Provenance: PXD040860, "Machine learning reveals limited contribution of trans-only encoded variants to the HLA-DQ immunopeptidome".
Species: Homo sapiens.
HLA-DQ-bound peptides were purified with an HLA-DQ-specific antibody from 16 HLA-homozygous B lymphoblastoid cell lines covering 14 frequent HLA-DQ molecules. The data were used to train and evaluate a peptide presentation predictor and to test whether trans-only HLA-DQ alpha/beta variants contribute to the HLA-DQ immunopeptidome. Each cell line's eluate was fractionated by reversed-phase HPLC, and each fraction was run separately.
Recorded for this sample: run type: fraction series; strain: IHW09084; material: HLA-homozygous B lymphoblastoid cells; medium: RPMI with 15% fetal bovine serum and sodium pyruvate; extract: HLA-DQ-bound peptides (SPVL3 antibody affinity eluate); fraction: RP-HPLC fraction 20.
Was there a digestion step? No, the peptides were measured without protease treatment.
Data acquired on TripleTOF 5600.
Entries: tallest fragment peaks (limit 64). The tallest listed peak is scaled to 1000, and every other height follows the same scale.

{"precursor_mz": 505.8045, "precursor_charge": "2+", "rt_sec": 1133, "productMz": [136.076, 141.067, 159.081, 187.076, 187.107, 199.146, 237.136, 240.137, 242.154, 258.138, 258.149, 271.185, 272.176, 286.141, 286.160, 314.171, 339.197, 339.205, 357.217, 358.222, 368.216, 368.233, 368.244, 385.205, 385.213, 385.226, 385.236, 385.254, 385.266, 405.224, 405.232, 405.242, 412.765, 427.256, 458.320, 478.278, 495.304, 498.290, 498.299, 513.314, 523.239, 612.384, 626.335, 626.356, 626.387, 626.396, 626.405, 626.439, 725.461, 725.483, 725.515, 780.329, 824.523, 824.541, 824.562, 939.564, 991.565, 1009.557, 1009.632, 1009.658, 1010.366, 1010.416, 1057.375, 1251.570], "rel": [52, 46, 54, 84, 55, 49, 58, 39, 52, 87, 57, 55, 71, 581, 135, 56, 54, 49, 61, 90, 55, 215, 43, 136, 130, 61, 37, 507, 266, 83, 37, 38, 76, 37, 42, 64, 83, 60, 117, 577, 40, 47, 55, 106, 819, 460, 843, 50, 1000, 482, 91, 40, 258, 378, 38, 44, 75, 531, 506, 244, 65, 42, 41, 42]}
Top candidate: ADVVLQPRL - firm
Formula: C45H79N13O13; Monoisotopic mass: 1009.5920 Da; Precursor error: +2.4 ppm; Bond coverage: 6 of 8; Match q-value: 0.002; Source protein: Mitochondrial-processing peptidase subunit alpha (PMPCA, Q10713); Position in protein: 168-176; Precursor neutral mass: 1009.594 Da
Explained peaks:
258.149  a3
286.141  b3
314.171  internal-DVV
368.233  y3-17
385.205  b4
385.254  y3
412.765  y7^2+
427.256  internal-DVVL
495.304  y4-18
498.290  b5
513.314  y4
626.356  b6
626.396  y5
725.461  y6
824.541  y7
939.564  y8